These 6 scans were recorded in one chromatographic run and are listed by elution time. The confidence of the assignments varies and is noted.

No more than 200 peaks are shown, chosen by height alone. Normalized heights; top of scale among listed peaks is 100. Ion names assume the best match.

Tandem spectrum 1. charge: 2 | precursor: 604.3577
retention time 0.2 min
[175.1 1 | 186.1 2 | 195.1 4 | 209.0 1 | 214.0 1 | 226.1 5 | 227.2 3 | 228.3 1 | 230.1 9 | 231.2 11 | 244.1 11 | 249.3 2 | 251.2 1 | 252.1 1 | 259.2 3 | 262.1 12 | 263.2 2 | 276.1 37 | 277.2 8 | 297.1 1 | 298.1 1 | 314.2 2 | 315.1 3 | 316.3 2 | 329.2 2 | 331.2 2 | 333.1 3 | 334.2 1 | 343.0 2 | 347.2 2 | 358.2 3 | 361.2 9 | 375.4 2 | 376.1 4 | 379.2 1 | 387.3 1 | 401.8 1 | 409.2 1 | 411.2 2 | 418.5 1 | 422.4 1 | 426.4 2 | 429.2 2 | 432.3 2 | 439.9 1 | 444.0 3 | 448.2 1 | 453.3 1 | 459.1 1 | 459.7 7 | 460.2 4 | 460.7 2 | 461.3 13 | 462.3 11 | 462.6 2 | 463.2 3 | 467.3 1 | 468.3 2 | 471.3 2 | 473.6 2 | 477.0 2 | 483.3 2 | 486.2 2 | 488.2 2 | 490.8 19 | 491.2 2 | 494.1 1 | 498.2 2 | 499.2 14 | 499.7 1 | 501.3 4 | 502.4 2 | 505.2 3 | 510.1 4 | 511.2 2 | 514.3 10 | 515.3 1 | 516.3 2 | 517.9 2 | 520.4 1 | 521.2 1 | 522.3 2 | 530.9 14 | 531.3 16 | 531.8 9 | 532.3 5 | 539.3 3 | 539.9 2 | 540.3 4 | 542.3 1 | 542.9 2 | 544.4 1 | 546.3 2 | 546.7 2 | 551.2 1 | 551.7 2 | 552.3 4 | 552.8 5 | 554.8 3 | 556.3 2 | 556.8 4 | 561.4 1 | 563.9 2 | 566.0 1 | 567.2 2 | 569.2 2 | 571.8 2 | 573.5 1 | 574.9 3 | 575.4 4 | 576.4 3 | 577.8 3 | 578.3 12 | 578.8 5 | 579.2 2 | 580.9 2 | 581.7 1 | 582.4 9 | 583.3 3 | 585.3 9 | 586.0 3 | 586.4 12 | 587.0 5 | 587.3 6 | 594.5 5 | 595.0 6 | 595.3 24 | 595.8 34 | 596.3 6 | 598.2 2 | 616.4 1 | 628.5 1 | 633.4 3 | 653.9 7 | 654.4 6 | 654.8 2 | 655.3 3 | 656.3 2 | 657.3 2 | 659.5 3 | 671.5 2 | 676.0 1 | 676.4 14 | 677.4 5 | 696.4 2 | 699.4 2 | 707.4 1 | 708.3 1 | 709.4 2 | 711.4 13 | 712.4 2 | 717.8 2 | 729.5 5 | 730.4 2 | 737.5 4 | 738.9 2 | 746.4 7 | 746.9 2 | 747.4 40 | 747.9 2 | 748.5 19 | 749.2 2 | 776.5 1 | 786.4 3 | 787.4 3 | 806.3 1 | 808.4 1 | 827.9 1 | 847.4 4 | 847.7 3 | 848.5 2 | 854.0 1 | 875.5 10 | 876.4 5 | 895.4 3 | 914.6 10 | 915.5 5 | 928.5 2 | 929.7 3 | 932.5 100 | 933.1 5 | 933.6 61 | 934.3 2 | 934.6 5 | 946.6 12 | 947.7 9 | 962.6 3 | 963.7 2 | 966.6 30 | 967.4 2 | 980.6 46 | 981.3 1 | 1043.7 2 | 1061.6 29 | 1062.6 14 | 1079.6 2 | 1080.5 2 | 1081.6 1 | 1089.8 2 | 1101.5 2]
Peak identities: 244.1 (y2-H2O); 259.2 (b2-NH3); 262.1 (y2); 276.1 (b2); 315.1 (b3-H2O); 333.1 (b3); 361.2 (y3); 461.3 (b4); 462.3 (y4); 514.3 (b5-H2O); 530.9 (y10(2+)); 575.4 (y5); 595.8 (prec-H2O(2+)); 633.4 (b6); 676.4 (y6); 677.4 (y6 13C); 746.4 (b7); 747.4 (y7); 847.4 (b8); 875.5 (y8); 876.4 (y8 13C); 914.6 (y9-H2O); 932.5 (y9); 946.6 (b9); 947.7 (b9 13C); 1061.6 (b10); 1062.6 (b10 13C)
Call: FKGKATLTVDK - 99%
Mass error: +3.0 ppm
Cleavages seen: 10 of 10
Measured neutral mass: 1206.701 Da

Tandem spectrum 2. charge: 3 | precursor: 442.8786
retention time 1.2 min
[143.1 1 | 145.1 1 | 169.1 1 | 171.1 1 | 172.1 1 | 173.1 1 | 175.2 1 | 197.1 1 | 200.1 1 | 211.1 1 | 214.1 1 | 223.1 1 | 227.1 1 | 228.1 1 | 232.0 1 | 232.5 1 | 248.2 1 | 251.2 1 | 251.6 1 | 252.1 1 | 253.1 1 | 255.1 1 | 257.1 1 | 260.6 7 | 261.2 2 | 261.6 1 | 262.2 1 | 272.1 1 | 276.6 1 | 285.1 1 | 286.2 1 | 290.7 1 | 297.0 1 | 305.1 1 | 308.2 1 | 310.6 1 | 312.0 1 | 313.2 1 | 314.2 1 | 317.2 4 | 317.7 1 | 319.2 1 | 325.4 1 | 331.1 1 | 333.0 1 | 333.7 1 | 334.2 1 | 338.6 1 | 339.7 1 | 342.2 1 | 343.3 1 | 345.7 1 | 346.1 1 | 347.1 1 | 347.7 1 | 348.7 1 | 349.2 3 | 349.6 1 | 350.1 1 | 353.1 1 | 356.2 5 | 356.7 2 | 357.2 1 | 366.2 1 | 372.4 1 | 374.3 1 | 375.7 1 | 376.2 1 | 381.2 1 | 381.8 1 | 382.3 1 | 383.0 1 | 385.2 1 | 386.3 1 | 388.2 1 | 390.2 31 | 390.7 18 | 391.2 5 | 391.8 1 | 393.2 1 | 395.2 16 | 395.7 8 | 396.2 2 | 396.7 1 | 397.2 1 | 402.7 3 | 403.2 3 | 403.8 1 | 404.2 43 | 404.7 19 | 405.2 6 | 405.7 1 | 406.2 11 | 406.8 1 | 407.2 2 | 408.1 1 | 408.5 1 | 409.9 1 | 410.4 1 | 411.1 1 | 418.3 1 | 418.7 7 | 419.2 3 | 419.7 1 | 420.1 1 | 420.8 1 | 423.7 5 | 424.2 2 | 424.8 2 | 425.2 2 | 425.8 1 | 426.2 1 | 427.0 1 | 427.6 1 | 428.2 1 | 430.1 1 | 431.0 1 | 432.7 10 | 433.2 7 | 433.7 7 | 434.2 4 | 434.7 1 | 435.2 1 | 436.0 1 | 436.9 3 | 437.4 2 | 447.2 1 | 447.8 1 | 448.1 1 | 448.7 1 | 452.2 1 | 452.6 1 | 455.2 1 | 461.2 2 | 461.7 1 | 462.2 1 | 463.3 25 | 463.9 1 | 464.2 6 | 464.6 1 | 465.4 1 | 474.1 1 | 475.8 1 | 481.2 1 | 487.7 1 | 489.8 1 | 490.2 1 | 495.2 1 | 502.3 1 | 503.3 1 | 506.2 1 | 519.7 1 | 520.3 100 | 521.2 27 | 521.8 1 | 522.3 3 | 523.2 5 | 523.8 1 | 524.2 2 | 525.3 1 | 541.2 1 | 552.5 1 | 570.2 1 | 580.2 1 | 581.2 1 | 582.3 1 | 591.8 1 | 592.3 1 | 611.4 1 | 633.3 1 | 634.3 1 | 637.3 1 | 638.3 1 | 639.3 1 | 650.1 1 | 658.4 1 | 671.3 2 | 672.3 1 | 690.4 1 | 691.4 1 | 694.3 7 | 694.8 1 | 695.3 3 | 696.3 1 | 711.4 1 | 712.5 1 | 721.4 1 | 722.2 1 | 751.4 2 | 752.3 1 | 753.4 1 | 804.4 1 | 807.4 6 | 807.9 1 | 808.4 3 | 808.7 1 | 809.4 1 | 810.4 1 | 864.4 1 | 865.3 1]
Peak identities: 317.2 (y5(2+)); 395.2 (y7-H2O(2+)); 404.2 (y7(2+)); 432.7 (y8(2+)); 463.3 (b4); 520.3 (b5); 521.2 (b5 13C); 694.3 (b7); 807.4 (y7)
Call: YGEIGSSDEITR - 30% / another sequence or form - 70%
Measured neutral mass: 1325.614 Da

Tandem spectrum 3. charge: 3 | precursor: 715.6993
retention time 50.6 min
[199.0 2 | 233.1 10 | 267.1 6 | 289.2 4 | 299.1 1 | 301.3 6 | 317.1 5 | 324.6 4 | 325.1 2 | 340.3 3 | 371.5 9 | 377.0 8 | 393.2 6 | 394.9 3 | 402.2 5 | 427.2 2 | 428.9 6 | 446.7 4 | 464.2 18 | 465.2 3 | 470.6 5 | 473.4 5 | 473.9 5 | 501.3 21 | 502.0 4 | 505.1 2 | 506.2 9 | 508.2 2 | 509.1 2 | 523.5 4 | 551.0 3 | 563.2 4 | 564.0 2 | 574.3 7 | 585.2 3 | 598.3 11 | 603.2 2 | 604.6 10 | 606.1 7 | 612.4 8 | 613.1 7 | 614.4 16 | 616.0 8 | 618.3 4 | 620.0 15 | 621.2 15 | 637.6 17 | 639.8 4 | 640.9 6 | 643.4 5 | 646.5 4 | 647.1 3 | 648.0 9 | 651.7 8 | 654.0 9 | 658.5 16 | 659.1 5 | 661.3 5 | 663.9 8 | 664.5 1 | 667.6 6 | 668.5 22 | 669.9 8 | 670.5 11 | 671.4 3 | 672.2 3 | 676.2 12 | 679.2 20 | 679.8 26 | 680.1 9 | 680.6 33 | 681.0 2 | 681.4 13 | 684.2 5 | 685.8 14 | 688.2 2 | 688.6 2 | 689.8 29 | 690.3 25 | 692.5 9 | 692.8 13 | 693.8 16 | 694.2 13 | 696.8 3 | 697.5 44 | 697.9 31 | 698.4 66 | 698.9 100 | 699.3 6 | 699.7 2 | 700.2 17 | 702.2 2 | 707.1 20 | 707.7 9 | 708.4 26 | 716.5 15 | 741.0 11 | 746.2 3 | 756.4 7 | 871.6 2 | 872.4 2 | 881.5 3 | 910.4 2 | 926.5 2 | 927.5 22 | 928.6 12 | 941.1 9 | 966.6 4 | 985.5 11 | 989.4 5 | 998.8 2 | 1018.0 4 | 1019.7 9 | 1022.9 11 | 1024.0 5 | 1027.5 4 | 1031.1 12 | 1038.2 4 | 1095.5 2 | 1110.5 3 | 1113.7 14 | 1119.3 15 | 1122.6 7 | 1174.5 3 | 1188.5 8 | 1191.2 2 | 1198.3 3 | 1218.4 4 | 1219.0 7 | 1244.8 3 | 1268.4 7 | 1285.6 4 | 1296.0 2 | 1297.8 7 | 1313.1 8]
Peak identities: no assignments
Call: none found
Measured neutral mass: 2144.076 Da

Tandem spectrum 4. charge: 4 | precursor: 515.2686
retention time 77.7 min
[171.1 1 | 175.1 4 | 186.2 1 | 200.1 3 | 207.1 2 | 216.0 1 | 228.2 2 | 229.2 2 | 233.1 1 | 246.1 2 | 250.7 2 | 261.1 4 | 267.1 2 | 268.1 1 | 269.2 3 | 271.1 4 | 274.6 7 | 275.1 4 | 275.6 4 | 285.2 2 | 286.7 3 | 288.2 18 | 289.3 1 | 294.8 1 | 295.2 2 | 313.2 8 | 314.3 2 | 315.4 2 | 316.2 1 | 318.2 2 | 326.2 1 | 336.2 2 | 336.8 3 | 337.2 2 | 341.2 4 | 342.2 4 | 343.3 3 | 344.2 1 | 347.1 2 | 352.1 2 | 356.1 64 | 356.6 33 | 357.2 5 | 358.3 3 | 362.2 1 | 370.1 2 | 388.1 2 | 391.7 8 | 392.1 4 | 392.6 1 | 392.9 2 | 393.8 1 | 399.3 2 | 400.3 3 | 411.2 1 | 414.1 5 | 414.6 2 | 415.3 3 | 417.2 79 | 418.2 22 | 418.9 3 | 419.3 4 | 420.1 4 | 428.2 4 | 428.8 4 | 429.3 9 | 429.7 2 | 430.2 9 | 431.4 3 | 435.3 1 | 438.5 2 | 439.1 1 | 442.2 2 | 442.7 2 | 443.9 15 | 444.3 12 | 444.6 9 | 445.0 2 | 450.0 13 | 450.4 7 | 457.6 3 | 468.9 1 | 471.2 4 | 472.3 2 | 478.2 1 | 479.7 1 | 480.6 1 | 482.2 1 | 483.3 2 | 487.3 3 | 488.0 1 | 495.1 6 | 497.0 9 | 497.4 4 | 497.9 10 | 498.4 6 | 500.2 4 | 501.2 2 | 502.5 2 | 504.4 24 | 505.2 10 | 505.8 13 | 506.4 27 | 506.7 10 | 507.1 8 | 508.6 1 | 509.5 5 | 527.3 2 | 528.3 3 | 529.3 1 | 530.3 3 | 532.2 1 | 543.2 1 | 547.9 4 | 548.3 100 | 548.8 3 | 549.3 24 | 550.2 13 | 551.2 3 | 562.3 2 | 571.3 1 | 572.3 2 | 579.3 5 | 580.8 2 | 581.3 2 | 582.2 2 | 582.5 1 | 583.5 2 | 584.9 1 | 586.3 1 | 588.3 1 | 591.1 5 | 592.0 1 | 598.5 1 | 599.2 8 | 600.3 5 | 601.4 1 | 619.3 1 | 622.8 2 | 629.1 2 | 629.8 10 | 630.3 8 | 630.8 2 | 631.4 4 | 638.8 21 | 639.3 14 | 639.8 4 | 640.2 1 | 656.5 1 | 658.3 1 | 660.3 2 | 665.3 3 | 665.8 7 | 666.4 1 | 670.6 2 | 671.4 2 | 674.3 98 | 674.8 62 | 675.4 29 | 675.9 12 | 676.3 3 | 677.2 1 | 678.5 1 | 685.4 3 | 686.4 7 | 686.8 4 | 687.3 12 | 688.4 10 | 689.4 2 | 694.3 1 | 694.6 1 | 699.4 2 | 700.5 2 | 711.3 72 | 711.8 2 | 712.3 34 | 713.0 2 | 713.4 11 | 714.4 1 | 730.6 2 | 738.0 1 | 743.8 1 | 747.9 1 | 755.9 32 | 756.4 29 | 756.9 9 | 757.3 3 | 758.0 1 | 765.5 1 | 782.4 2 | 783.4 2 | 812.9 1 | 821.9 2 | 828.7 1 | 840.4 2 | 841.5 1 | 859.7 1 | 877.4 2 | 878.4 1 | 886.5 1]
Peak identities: 175.1 (y1); 288.2 (y2); 356.1 (y5(2+)); 417.2 (y3); 418.2 (y3 13C); 471.2 (b5); 504.4 (b15(3+)); 548.3 (y4); 629.8 (b13-H2O(2+)); 638.8 (b13(2+)); 671.4 (b7); 674.3 (b14(2+)); 711.3 (y5); 755.9 (b15(2+)); 782.4 (y6)
Call: GKATLTVDKSSSTAYMELR - 98%
Mass error: -0.5 ppm
Cleavages seen: 8 of 18
Measured neutral mass: 2057.045 Da

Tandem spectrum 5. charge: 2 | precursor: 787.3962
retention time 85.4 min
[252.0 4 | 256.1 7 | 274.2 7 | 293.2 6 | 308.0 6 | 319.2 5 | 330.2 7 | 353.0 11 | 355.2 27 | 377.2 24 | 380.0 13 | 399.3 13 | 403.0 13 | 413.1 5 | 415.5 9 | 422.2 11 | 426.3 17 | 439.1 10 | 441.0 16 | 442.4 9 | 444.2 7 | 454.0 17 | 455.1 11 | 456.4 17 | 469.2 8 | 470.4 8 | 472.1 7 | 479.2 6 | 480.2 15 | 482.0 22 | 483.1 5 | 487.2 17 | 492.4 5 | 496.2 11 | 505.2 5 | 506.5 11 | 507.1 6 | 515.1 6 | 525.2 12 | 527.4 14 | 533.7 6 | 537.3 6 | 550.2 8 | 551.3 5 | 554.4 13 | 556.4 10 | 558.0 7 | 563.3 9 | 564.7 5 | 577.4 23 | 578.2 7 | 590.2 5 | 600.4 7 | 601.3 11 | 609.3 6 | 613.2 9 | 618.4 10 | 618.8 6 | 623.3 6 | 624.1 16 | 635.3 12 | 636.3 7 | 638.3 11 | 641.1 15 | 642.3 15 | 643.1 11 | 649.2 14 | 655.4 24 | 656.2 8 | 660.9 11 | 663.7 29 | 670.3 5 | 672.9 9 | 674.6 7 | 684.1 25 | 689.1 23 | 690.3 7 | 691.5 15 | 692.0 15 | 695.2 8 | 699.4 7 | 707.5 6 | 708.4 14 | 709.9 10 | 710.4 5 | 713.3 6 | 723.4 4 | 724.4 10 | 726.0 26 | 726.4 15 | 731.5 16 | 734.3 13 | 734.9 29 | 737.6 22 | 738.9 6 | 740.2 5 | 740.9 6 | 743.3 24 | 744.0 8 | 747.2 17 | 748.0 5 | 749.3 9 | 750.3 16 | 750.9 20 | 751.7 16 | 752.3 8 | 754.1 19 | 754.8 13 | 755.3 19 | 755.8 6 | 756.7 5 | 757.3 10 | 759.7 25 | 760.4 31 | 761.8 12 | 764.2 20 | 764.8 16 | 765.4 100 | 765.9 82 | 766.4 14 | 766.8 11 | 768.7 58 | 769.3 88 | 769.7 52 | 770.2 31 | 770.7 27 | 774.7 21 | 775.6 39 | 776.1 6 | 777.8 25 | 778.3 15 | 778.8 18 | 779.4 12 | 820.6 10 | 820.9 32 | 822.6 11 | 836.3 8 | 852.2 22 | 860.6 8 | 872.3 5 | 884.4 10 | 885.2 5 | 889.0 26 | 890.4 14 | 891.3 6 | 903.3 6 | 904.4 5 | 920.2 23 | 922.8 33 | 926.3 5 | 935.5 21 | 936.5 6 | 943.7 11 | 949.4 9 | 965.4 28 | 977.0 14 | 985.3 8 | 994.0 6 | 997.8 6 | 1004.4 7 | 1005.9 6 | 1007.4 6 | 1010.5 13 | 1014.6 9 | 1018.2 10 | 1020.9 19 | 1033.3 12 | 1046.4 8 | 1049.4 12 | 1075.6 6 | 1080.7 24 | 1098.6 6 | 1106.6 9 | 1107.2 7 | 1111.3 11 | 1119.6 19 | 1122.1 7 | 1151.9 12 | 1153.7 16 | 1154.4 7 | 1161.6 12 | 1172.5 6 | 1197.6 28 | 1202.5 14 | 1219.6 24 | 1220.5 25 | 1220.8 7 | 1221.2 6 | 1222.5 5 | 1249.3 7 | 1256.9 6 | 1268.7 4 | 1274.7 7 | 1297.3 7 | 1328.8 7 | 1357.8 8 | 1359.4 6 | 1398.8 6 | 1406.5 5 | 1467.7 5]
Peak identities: 355.2 (b3); 377.2 (y3); 577.4 (y5); 578.2 (y5 13C); 778.3 (prec-H2O(2+)); 872.3 (y8-H2O); 884.4 (b8); 885.2 (b8 13C); 890.4 (y8); 891.3 (y8 13C); 1197.6 (b11); 1219.6 (y11); 1268.7 (b12)
Call: TPRPMTAELAEAMR - 90%
Mass error: +1.7 ppm
Cleavages seen: 6 of 13
Measured neutral mass: 1572.778 Da

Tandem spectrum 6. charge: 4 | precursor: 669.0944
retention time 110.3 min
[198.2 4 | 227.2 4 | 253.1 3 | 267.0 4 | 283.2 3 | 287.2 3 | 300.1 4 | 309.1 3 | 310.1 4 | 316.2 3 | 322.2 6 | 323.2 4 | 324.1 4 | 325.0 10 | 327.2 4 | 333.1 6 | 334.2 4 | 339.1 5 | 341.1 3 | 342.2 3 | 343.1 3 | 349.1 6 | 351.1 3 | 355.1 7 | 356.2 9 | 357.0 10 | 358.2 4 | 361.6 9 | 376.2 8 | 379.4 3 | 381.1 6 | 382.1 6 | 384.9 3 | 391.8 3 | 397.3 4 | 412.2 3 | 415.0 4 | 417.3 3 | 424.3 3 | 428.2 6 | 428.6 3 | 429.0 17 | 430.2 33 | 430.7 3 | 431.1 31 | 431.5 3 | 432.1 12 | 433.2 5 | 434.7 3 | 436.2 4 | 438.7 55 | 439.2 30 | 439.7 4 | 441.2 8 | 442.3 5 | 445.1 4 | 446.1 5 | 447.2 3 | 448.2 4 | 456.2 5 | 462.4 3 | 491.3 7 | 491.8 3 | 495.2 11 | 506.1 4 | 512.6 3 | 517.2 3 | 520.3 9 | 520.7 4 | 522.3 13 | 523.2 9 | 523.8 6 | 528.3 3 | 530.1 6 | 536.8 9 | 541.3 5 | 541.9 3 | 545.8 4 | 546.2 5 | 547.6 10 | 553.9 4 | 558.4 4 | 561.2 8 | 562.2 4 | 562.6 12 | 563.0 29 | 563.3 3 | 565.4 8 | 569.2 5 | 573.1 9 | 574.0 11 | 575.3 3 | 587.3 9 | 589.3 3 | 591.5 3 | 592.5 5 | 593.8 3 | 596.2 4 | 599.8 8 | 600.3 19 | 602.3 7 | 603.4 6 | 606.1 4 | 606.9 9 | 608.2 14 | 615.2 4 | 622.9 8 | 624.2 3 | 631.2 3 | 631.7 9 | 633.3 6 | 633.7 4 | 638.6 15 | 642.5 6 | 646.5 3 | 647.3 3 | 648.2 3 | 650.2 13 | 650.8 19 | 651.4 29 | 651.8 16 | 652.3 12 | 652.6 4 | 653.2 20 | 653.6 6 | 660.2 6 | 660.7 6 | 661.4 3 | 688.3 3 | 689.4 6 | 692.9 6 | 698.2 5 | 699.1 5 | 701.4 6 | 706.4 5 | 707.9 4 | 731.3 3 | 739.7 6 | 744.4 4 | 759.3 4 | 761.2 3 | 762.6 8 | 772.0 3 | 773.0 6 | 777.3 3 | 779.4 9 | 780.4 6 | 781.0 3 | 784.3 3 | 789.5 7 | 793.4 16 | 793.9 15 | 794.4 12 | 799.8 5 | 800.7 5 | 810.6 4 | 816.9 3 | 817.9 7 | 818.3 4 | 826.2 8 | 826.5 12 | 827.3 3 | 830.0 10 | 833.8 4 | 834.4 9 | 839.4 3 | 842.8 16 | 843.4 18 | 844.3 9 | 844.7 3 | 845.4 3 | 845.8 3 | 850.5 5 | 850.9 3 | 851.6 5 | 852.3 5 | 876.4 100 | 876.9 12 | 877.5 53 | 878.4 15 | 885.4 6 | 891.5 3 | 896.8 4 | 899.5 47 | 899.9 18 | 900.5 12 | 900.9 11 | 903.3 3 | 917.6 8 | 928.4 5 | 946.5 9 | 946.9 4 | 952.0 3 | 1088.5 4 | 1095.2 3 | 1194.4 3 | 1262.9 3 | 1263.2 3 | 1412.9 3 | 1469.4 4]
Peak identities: 322.2 (y2); 438.7 (y7(2+)); 522.3 (y4); 562.6 (b14(3+)); 600.3 (b15(3+)); 622.9 (b11-H2O(2+)); 631.7 (y15(3+) or b11(2+)); 651.4 (y5); 779.4 (y6); 793.4 (b13(2+)); 843.4 (b14(2+)); 876.4 (y7); 899.5 (b15(2+)); 946.5 (y15(2+))
Call: TRPAQDLVDHEWHVLPQESIFR - 99%
Mass error: +1.0 ppm
Cleavages seen: 8 of 21
Measured neutral mass: 2672.348 Da

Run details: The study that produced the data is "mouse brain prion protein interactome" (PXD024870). The material is from Mus musculus. Experimental condition: material: brain; genotype: wild type; treatment: formaldehyde perfusion crosslinking; extract: PrP co-immunoprecipitate (D18 antibody). Peptides were generated by digestion with trypsin. Fragmentation: CID; instrument: Orbitrap Fusion ETD. MS2 resolution: low (0.5 m/z tolerance).